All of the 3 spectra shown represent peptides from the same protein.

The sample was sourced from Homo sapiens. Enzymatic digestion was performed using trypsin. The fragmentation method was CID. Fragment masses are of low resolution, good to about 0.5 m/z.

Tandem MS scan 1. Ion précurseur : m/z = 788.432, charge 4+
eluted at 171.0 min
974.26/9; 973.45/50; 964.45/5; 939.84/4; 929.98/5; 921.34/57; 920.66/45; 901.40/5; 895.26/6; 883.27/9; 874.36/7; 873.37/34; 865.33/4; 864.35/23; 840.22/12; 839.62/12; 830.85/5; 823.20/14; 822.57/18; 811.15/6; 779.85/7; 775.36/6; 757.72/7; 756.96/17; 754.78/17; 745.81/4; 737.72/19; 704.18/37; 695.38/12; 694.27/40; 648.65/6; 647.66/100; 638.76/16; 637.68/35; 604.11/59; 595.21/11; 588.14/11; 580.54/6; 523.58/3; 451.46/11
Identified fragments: y1 (451.46) | y2 (580.54) | y8++ (604.11) | y9++ (647.66) | y3 (694.27) | y3 iso1 (695.38) | y10++ (704.18) | y11++ (754.78) | b11-H2O++ (756.96) | y12++ (811.15) | b12++ (822.57) | y13++ (839.62) | b13++ (873.37) | y14++ (883.27) | b14-H2O++ (920.66) | y15++ (939.84) | b15++ (973.45)
Call: (+304.21)-QIQELEEVLSGLTLSPEQGTNEK(+304.21)
Confidence in the match: confident

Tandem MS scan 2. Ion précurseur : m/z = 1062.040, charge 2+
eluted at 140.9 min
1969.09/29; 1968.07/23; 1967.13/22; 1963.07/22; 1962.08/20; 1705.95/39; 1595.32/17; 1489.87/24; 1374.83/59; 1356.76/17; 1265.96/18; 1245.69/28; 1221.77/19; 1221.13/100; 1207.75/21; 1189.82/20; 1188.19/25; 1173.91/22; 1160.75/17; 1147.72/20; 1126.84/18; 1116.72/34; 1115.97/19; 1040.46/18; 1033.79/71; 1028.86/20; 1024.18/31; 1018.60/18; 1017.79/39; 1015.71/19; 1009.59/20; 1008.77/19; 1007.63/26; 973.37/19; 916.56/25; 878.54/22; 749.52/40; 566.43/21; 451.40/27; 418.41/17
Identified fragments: b1 (418.41) | b4 (749.52) | b5 (878.54) | y7 (916.56) | b6 (1007.63) | b6 iso1 (1008.77) | y8 (1015.71) | y9 (1116.72) | b8-H2O (1189.82) | b8 (1207.75) | y10 (1245.69) | y11-H2O (1356.76) | y11 (1374.83) | y12 (1489.87) | y14 (1705.95)
Call: (+304.21)-LSEDEETVYNVFFAR
Confidence in the match: confident

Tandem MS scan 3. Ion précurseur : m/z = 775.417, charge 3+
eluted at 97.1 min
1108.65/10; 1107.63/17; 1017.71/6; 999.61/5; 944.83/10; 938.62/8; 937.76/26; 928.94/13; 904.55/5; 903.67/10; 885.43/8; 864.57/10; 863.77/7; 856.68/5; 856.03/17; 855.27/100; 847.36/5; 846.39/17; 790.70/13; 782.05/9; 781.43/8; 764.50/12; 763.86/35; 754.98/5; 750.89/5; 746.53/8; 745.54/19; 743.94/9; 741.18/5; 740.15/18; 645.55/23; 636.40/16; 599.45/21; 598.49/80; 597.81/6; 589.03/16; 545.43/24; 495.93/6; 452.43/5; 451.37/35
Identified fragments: y1 (451.37) | b8-H2O++ (545.43) | b9-H2O++ (589.03) | b9++ (597.81) | y2 (598.49) | y2 iso1 (599.45) | b3 (636.40) | b10-H2O++ (645.55) | b12++ (740.15) | y11-H2O++ (743.94) | y3 (745.54) | y3 iso1 (746.53) | b13-H2O++ (781.43) | b13++ (790.70) | b14-H2O++ (855.27) | y5 (903.67) | y5 iso1 (904.55) | b15++ (937.76) | y6-H2O (999.61) | y6 (1017.71) | b8 (1107.63) | b8 iso1 (1108.65)
Call: (+304.21)-DSEPSSTVSLNGTFFK(+304.21)
Confidence in the match: confident

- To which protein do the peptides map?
  Transcription termination factor 2 (TTF2, Q9UNY4).

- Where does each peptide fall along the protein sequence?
  QIQELEEVLSGLTLSPEQGTNEK (446-468), LSEDEETVYNVFFAR (847-861), DSEPSSTVSLNGTFFK (965-980).

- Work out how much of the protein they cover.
  They account for 54 of the protein's 1162 residues (5%).